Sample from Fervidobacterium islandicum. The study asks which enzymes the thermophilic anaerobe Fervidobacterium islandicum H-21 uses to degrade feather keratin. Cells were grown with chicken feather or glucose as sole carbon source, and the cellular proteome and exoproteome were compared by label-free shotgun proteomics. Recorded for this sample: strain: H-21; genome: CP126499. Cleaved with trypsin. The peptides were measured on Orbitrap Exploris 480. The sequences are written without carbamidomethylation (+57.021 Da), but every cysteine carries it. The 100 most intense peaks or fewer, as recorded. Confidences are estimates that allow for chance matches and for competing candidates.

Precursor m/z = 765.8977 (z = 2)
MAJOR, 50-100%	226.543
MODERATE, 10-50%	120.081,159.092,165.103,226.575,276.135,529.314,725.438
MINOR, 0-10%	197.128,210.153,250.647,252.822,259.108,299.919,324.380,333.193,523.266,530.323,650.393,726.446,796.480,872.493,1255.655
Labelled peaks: 333.193 y2 | 529.314 y4 | 725.438 y6 | 796.480 y7 | 1255.655 y10 | 276.135 b2 | 259.108 b2-NH3 | 197.128 PV internal | 120.081 imm. F | 159.092 imm. W | 726.446 y6 13C
Best hit: FQWSWAPVPVWK 90%
Modified residues: none | Intensity explained: 45% | Species: Fervidobacterium islandicum | Measured neutral mass: 1529.781 Da